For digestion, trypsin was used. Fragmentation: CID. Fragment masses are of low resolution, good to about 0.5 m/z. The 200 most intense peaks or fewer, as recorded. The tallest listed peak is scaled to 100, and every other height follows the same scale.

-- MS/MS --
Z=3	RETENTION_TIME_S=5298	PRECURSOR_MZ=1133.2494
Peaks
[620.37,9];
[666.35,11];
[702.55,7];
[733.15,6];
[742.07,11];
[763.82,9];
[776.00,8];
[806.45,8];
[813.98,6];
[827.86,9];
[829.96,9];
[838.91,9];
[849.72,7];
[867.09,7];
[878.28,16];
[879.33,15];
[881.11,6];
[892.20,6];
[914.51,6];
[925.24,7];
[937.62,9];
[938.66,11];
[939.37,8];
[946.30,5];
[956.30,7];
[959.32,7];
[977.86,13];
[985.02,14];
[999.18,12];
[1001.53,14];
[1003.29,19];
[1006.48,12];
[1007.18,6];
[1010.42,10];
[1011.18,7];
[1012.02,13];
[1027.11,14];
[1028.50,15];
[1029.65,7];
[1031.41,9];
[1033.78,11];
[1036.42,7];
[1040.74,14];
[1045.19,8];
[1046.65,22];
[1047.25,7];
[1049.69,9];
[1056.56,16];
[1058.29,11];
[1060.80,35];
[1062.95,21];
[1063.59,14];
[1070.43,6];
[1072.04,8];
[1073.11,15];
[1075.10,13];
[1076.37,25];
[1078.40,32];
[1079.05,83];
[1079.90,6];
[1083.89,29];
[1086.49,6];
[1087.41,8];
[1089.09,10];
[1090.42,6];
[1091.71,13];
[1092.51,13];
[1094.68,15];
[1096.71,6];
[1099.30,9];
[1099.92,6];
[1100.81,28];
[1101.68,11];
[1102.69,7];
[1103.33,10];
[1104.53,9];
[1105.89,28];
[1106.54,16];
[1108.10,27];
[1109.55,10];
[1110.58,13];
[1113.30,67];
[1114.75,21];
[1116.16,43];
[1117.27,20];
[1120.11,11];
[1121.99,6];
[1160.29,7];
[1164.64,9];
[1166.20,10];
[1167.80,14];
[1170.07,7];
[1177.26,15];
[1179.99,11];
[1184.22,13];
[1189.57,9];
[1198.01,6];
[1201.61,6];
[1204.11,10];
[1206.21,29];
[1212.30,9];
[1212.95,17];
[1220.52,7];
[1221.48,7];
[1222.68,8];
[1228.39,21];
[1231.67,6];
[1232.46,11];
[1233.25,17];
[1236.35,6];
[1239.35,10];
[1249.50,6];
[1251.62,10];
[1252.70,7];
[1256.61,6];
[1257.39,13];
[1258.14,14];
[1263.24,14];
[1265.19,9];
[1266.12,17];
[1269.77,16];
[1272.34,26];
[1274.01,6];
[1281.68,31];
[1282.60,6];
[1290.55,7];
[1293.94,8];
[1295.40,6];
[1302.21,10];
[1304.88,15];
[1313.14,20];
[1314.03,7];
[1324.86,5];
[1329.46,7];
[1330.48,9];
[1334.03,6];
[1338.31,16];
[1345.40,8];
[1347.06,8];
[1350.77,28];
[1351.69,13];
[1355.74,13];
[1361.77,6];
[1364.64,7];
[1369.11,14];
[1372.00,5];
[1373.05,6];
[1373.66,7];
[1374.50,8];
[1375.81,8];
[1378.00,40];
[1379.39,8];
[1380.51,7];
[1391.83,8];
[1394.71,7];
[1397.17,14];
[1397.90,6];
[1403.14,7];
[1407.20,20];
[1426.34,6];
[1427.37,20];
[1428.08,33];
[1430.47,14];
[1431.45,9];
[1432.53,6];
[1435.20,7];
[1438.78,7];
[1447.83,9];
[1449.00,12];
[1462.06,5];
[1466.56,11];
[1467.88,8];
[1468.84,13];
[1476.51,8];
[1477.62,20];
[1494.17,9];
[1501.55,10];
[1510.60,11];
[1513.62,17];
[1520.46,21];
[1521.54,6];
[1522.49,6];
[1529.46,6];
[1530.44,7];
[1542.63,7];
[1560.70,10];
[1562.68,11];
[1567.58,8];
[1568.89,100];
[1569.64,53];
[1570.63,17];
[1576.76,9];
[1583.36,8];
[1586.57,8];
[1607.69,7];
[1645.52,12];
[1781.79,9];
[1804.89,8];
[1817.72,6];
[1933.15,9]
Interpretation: YPPSVVESDAADIVFLIDSSDAVKPDGIAHIR selected as M+1
How sure: 40%
Lower-ranked matches: none
Measured neutral mass: 3396.726 Da (M+1 peak)
Fragment matches: 1568.89 -> y30++ | 1079.05 -> y31+++ | 1378.00 -> y26++ | 1083.89 -> y20++ | 1520.46 -> y29++ | 1427.37 -> y27++ | 1313.14 -> y25++ | 1269.77 -> y24++ | 1027.11 -> y19++ | 977.86 -> y18++ | 1006.48 -> y9 | 666.35 -> y6 | 1212.30 -> y23++ | 1394.71 -> b27++ | 1231.67 -> b12